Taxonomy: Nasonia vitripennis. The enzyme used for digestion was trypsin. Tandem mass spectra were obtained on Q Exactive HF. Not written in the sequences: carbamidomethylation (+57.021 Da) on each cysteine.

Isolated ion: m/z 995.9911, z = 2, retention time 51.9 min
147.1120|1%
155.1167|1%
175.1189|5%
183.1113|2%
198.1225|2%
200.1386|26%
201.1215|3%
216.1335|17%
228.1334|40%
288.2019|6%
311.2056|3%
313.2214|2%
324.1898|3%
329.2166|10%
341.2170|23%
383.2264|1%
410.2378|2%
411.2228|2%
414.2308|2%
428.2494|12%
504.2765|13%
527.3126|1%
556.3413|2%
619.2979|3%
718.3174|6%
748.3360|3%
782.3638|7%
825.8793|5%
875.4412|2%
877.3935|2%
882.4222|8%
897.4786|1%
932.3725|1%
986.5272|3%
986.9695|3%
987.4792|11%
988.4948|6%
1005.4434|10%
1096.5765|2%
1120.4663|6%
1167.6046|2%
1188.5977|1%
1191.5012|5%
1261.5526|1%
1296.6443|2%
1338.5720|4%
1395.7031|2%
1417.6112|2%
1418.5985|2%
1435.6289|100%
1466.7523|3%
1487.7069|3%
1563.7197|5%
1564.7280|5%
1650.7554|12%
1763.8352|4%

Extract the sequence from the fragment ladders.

Precursor m/z 995.9911 at 2+ works out to 1989.968 Da neutral mass.

Starting from water plus a proton (19.018), the y series reads from the C-terminus:
y1 175.1189: +156.1011 = R
y2 288.2019: +113.0830 = L/I
y4 504.2765: +216.0746 = a gap consistent with D + T, or E + S
y5 619.2979: +115.0214 = D
y7 877.3935: +258.0956 = maybe E + E
y8 1005.4434: +128.0499 = Q
y9 1120.4663: +115.0229 = D
y10 1191.5012: +71.0349 = A
y11 1338.5720: +147.0708 = F
y12 1435.6289: +97.0569 = P
y13 1563.7197: +128.0908 = K
y14 1650.7554: +87.0357 = S
y15 1763.8352: +113.0798 = L/I
The last y ion falls 227.14 short of MH+, which corresponds to a gap consistent with A + R, or L/I + N, or Q + V

b ions read from the N-terminal end; the starting point is a proton (1.007):
b2 228.1334: +227.1261 = a gap consistent with A + R, or L/I + N, or Q + V
b3 341.2170: +113.0836 = L/I
b4 428.2494: +87.0324 = S
b5 556.3413: +128.0919 = K
b 986.5272: +430.1859 = a gap that this step does not resolve
b 1487.7069: +501.1797 = a gap that this step does not resolve

Sequence with mass gaps: (227.1261 Da)LSKPFADQ(258.0956 Da)D(216.0746 Da)LR. Any L could be I.

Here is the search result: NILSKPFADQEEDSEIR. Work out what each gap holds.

NI accounts for the 227.1261 gap (calc. 227.127).
EE accounts for the 258.0956 gap (calc. 258.085).
SE accounts for the 216.0746 gap (calc. 216.075).
Calculated mass 1989.964 Da; observed 1989.968 Da.

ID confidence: 99%
Marked peaks:
y1+	175.12
internal LS-H2O	183.11
internal SK-H2O	198.12
a2+	200.14
internal LS	201.12
internal SK	216.13
b2+	228.13
y2+	288.20
internal LSK-H2O	311.21
a3+	313.22
b3-NH3+	324.19
internal LSK	329.22
b3+	341.22
b4-H2O+	410.24
b4-NH3+	411.22
b4+	428.25
y4+	504.28
b5+	556.34
y5+	619.30
y12++	718.32
y13++	782.36
y14++	825.88
y7+	877.39
y15++	882.42
b9+	986.53
prec-NH3++	987.48
y8+	1005.44
b10-H2O+	1096.58
y9+	1120.47
y10+	1191.50
y11+	1338.57
y12-H2O+	1417.61
y12-NH3+	1418.60
y12+	1435.63
b13+	1487.71
y13+	1563.72
y13+ iso1	1564.73
y14+	1650.76
y15+	1763.84